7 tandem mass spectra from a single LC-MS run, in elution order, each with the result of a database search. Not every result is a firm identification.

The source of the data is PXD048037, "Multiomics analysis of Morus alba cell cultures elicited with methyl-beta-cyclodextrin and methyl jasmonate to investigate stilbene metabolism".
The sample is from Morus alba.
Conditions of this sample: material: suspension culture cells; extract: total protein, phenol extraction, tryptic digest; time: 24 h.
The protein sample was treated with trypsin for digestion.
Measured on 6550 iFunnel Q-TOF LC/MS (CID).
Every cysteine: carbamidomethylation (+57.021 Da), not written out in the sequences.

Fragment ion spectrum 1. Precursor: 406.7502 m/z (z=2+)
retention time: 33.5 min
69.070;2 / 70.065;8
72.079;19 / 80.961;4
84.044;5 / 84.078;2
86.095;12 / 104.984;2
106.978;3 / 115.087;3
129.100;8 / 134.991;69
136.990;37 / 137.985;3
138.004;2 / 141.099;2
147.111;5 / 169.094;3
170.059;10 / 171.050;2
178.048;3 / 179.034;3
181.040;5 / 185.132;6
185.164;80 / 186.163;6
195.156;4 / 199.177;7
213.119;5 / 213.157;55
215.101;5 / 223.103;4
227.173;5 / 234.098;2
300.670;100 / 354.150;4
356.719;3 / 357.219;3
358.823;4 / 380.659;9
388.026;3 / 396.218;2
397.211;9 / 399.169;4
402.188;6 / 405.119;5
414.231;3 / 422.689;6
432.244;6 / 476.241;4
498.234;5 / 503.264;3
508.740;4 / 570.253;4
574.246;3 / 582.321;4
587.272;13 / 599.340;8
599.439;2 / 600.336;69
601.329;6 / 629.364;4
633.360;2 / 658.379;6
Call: no peptide assigned
Observed mass: 811.486 Da

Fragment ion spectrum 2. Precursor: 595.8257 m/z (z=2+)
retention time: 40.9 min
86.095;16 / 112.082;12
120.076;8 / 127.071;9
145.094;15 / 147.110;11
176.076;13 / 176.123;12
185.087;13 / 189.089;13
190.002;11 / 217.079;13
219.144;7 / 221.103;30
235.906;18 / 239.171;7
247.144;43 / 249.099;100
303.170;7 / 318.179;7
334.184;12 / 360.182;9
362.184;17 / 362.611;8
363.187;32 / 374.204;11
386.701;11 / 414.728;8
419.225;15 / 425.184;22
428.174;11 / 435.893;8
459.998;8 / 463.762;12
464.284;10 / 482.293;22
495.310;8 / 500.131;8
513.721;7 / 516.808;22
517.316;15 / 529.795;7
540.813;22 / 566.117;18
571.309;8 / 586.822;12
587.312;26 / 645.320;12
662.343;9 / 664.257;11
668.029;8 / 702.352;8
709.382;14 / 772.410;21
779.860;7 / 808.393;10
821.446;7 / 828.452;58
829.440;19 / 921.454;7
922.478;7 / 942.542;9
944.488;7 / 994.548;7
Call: none found
Observed mass: 1189.637 Da

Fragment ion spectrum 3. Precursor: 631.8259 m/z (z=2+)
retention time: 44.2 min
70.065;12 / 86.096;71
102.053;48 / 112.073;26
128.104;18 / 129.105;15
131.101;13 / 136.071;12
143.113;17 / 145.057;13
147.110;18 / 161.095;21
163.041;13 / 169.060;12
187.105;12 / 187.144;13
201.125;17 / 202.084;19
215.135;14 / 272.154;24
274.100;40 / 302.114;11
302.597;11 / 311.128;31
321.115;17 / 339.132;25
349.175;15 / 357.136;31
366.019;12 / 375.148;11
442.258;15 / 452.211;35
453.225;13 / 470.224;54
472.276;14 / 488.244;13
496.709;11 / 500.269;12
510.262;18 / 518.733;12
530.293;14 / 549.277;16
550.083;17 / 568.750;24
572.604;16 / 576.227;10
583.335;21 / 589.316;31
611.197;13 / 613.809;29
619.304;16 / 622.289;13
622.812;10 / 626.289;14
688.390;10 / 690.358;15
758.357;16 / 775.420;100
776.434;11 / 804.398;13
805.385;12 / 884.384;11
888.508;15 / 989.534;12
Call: no confident match
Observed mass: 1261.637 Da

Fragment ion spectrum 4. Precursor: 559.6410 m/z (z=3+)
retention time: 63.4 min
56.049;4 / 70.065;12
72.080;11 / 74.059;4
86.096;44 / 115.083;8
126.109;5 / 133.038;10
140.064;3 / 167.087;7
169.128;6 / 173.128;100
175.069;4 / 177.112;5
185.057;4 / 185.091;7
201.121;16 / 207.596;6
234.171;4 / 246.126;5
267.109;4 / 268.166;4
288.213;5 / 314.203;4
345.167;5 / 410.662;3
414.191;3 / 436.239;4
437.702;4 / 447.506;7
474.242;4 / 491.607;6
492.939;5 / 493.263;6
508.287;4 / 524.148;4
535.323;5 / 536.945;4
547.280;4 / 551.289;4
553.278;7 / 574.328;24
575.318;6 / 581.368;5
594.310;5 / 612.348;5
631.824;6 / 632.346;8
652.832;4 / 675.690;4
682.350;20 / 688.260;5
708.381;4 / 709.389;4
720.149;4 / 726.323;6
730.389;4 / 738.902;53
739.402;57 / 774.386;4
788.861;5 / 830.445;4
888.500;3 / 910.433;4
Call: SILTDPSLDKEFIAK, fairly high
PTMs: none | Intensity explained: 58% | Source protein: Aminopeptidase N (L484_024255, W9QHB9) | Protein positions: 678-692 | Observed mass: 1675.901 Da
Matched peaks: y1++ (74.06); y10++ (574.33); y11++ (631.82); y12++ (682.35); y13++ (738.90); b2 (201.12); b3 (314.20); b13++ (730.39); a2 (173.13); int PS (185.09); P immonium (70.07); L/I immonium (86.10); y13++ iso1 (739.40)

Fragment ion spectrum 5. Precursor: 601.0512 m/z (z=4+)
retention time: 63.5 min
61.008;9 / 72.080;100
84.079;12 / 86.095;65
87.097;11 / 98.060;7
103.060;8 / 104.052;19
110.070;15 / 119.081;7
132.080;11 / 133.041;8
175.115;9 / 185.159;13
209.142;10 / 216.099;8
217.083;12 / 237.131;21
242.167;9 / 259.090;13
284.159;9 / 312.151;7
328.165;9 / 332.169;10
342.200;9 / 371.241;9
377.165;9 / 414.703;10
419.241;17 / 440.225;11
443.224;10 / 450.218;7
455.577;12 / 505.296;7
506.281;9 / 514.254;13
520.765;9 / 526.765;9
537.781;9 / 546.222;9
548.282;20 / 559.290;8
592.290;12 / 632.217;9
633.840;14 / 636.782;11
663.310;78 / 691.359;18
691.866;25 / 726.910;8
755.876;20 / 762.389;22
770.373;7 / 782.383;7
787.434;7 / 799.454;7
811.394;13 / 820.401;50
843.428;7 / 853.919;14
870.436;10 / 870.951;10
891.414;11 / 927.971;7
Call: none found
Observed mass: 2400.176 Da

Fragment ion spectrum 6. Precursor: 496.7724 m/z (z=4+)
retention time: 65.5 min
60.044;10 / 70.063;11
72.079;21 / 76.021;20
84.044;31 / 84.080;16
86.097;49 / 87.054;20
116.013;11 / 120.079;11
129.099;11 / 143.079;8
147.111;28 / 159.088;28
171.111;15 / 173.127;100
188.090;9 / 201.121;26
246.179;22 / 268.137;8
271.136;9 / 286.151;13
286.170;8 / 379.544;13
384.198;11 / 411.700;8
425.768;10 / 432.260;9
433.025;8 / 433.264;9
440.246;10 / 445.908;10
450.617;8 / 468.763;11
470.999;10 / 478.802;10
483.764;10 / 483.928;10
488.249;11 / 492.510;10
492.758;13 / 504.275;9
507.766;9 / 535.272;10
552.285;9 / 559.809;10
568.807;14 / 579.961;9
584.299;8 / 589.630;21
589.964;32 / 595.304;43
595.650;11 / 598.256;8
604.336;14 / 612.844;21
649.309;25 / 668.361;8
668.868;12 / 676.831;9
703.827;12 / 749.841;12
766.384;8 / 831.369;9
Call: unassigned
Observed mass: 1983.060 Da

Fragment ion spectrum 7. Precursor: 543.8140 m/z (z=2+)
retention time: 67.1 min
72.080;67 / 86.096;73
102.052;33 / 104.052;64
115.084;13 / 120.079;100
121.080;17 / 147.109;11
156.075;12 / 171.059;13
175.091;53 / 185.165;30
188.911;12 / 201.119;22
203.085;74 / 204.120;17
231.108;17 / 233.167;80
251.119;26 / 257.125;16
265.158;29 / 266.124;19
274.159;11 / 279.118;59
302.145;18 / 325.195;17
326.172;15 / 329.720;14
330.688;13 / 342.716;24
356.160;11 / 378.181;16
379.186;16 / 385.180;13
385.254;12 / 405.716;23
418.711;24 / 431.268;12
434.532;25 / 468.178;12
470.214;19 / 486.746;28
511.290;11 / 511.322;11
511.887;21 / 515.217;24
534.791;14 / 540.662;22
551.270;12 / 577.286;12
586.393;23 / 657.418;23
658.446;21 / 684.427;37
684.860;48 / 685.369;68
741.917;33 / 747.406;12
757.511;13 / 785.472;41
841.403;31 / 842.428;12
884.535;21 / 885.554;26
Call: no peptide assigned
Observed mass: 1085.613 Da